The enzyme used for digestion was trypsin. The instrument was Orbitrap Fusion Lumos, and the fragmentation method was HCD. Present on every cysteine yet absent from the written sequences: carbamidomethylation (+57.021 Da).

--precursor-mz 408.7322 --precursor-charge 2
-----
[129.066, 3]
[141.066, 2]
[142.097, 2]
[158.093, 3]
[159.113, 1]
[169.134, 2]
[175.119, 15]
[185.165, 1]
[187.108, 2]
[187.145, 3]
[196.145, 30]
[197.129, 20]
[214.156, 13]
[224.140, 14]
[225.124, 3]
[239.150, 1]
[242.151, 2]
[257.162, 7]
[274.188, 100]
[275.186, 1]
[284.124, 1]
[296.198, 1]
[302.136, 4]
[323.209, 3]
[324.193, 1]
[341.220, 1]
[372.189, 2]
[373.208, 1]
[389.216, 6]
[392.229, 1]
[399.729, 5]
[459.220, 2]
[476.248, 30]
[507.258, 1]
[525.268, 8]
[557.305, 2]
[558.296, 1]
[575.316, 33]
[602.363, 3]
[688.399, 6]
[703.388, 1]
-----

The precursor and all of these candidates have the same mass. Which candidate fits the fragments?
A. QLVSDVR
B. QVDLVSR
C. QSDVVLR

Candidate A. Count of matched b and y ions: 8 for A, 2 for B and 2 for C.

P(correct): 99%
Ions assigned: y2 at 274.188 | y5 at 575.316 | y4 at 476.248 | y1 at 175.119 | b2-H2O at 224.140 | a2 at 214.156 | b5-H2O at 525.268 | y2-NH3 at 257.162 | y3 at 389.216 | y6 at 688.399 | p-H2O++ at 399.729 | VSD internal at 302.136 | y1-NH3 at 158.093 | b3-H2O at 323.209 | b2-NH3 at 225.124 | b2 at 242.151 | y5-H2O at 557.305 | y4-NH3 at 459.220 | VS internal at 187.108 | y3-NH3 at 372.189 | y5-NH3 at 558.296 | b3-NH3 at 324.193 | VSD-H2O internal at 284.124 | VS-CO internal at 159.113 | b3 at 341.220